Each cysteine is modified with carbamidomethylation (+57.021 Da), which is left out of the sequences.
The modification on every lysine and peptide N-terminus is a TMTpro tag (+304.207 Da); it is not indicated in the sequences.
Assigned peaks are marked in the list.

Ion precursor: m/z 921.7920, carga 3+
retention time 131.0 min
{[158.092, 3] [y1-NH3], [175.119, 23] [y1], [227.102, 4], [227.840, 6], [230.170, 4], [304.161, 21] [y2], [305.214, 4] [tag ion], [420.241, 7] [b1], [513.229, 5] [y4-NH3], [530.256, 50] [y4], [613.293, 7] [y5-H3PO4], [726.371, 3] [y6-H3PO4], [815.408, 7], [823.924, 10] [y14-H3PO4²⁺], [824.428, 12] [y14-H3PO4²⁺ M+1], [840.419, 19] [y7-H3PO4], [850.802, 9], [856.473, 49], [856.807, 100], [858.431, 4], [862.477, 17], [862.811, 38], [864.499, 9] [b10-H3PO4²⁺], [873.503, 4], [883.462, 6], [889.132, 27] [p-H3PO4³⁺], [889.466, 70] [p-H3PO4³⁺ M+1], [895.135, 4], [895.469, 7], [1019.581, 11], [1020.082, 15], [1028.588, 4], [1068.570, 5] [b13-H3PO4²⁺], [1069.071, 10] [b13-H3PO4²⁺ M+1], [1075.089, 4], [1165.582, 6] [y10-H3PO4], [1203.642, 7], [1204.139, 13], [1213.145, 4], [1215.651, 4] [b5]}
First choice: DKS[Phospho]PVREPIDNLT[Phospho]PEER
Certainty: near certain, 99%
Also possible: none found
Formula: C100[13C]14H191N27[15N]4O43P2
Share of listed intensity explained: 48%
Cleavages seen: 5 of 16
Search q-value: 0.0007
Source protein: RNA-binding protein 39 (RBM39, Q14498)
Species: Homo sapiens
Order not fixed by the main ion series: K2-V5, R6-T13, P14-E15

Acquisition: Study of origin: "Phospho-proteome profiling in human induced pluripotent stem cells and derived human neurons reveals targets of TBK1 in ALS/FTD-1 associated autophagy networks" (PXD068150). Sample: Homo sapiens. Recorded for this sample: method: TMTpro 18-plex, Orbitrap HCD MS2. Peptides were generated by digestion with trypsin. Frag. method: HCD.